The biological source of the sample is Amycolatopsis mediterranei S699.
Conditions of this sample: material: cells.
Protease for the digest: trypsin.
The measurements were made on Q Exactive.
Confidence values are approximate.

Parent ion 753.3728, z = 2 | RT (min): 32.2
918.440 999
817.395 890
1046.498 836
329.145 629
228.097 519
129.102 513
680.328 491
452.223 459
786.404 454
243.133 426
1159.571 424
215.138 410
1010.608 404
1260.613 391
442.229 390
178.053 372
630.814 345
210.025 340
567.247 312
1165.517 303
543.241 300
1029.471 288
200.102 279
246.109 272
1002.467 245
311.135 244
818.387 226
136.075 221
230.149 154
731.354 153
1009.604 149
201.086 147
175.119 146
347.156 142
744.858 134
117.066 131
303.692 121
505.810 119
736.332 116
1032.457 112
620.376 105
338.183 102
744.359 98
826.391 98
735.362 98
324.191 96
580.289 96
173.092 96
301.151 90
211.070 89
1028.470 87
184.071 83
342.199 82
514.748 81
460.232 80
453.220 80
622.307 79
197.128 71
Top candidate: [Carbamidomethyl]-STTLQTHLDNYR
Assignment confidence: 75%
Neutral mass: 1504.731 Da
Peak identities: 175.119 y1 +R | 338.183 y2 +Y | 452.223 y3 +N | 567.247 y4 +D | 680.328 y5 +L | 817.395 y6 +H | 918.440 y7 +T | 1046.498 y8 +Q | 1159.571 y9 +L | 580.289 y9++ | 1260.613 y10 +T | 630.814 y10++ | 246.109 b2 +[Carbamidomethyl]-ST | 347.156 b3 +T | 460.232 b4 +L | 826.391 b7 +QTH | 1028.470 y8-H2O | 1029.471 y8-NH3 | 514.748 y8-H2O++ | 622.307 y10-NH3++ | 228.097 b2-H2O | 329.145 b3-H2O | 442.229 b4-H2O | 117.066 a1 | 744.359 precursor-H2O++ | 744.858 precursor-NH3++ | 197.128 internal TL-H2O | 215.138 internal TL | 136.075 Imm-Y